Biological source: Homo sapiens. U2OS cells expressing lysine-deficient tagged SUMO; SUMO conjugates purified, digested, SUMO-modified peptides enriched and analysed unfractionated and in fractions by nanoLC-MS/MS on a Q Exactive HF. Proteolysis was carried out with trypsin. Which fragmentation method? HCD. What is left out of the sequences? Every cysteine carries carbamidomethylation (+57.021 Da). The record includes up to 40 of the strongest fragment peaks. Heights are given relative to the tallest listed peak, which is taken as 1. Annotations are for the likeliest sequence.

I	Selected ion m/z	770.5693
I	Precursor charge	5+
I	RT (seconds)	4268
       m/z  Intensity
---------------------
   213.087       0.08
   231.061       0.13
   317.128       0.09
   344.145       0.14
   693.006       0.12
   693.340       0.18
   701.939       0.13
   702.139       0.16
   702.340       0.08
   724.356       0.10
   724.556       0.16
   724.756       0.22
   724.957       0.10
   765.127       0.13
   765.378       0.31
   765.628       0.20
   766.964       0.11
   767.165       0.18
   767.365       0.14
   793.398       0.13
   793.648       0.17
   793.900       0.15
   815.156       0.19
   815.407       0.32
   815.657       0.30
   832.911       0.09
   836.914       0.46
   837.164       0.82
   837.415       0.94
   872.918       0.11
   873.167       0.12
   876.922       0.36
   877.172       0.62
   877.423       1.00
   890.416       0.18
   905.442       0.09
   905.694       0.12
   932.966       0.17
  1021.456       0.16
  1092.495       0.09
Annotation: y32^5 = 724.356 | b2 +DD = 231.061 | b3 +L = 344.145 | prec-NH3^5 = 766.964 | y32^5 isotope = 724.556 | y32^5 2nd isotope = 724.756 | y32^5 3rd isotope = 724.957 | prec-NH3^5 isotope = 767.165 | prec-NH3^5 2nd isotope = 767.365
Interpretation: DDLCSSLSQTHHGQSTDHMAVSRPSVIQHVQSFR via the M+1 peak (55%)